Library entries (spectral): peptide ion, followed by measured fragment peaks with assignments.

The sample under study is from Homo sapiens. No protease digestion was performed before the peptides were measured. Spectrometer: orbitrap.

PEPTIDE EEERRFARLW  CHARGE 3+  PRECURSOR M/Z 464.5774
110.071;22,
111.044;5,
112.087;4 imm R-NH3,
115.087;7,
120.081;59 imm F,
125.060;6,
129.066;5,
129.102;26,
132.102;5,
133.086;30,
136.076;8,
177.112;5,
186.087;7,
188.071;20,
195.077;5,
205.097;5 y1,
219.149;27,
221.092;6,
227.034;4,
231.098;5 a2,
247.144;5,
252.109;6,
253.093;6,
259.123;5,
262.119;8,
317.175;23,
358.852;10,
359.536;5,
366.177;5,
368.156;5,
454.241;6,
480.220;8,
485.251;4,
545.319;8 y4,
551.258;8,
569.268;6,
614.321;5,
627.290;8,
646.247;5,
682.353;6,
692.389;5 y5,
698.325;6,
812.395;4,
818.509;12,
829.420;6,
930.527;8,
947.552;18,
987.561;12 y7-NH3,
1004.588;19 y7,
1039.504;5,
1057.517;11 b8-NH3,
1059.569;10,
1092.553;43,
1098.597;5,
1116.607;23 y8-NH3,
1127.593;6,
1133.631;10 y8,
1142.606;13,
1179.481;6,
1187.626;22 b9,
1205.637;100,
1245.647;13 y9-NH3,
1374.693;11,
1391.715;60 precursor
Conf.: very strong

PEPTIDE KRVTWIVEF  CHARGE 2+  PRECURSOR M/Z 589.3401
110.071;18,
120.081;55 imm F,
129.102;32,
130.065;9,
136.076;12,
147.113;8,
159.092;20 imm W,
166.086;36 y1,
175.119;9,
184.073;8,
185.165;4,
201.123;26,
207.113;9,
215.139;4,
229.118;31,
230.150;6,
231.098;4,
231.113;14,
248.161;26,
265.155;7,
277.119;33 y2-H2O,
327.690;4 b5-NH3++,
342.202;11 int. IVE,
344.684;6,
361.244;14,
405.197;4,
407.207;4,
443.248;4,
472.234;7,
571.344;4,
585.312;11,
591.308;4,
619.300;10,
627.372;4,
643.404;19 a5,
671.398;38 b5,
682.367;18,
697.363;4,
716.361;22,
739.464;6,
740.442;4,
742.472;7,
753.441;4,
756.488;100 a6,
770.466;4,
781.437;7,
784.482;41 b6,
785.413;5,
800.441;5,
834.423;44,
855.556;40 a7,
883.555;16 b7,
884.482;62,
912.477;26,
926.521;8,
937.465;11,
965.463;8,
983.551;6,
984.600;7 a8,
1012.596;6 b8,
1045.584;5,
1050.552;6,
1177.644;22,
1179.516;4
Conf.: very strong

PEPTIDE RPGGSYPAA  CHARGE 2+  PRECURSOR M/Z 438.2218
110.071;9,
112.087;1 imm R-NH3,
115.087;1,
120.081;3,
129.066;1,
129.102;11,
130.086;2,
136.076;15 imm Y,
141.102;10,
147.113;2,
157.108;2,
159.076;2,
161.092;4 y2,
169.097;14,
173.081;1,
173.128;2,
175.119;3,
177.087;4,
184.073;13,
187.108;2,
189.087;2,
203.080;3,
205.086;2,
223.144;3,
227.032;2,
227.630;2,
235.119;3,
244.166;2,
250.634;2,
257.102;1,
258.145;12 y3,
261.157;3,
271.174;2,
284.161;1,
286.651;2,
288.146;4,
295.656;4,
297.133;4,
297.181;2,
306.157;2,
309.155;2,
309.653;2 b6++,
338.685;1,
358.180;3 b7++,
377.218;2,
403.209;5,
410.216;1,
426.220;2,
427.241;4 a5,
455.236;23 b5,
539.304;2,
560.293;2,
572.294;5,
572.377;2,
573.277;9,
588.289;3,
590.304;91 a6,
600.289;3 b6-H2O,
618.299;100 b6,
673.378;2,
676.372;3,
741.369;2,
758.395;16 a8,
786.390;3 b8
Conf.: strong

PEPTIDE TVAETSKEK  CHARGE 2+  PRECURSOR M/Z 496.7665
110.071;14,
112.087;3,
115.087;4,
126.055;7,
128.107;3,
129.102;66 y1-H2O,
130.086;9 y1-NH3,
136.062;3,
138.055;12,
143.118;3,
147.113;9 y1,
156.077;3,
168.066;6,
173.092;6 int. AE-CO,
173.128;100 a2,
175.119;4,
183.113;2 b2-H2O,
184.073;4,
185.092;2,
186.076;7,
198.124;3 int. SK-H2O,
201.087;7 int. AE,
201.123;20 b2,
203.081;5,
216.134;11 int. SK,
226.119;7,
227.030;3,
240.135;3,
257.197;3,
258.145;4 y2-H2O,
272.161;3 b3,
276.156;2 y2,
302.135;4 int. AET,
313.151;4,
317.183;3 int. TSK,
321.177;7,
371.156;3,
400.183;3,
404.251;4 y3,
407.166;9,
428.214;3,
433.231;2,
446.225;4 int. ETSK,
488.726;2,
491.283;4 y4,
517.262;3,
528.277;3,
546.288;25,
592.330;17 y5,
628.294;4,
634.316;3,
637.342;2,
644.298;10,
646.304;10,
664.313;2,
681.343;10,
703.362;3 y6-H2O,
721.372;5 y6,
762.364;4,
764.361;2,
774.399;4 y7-H2O,
792.409;54 y7,
865.372;13,
994.660;4
Conf.: very strong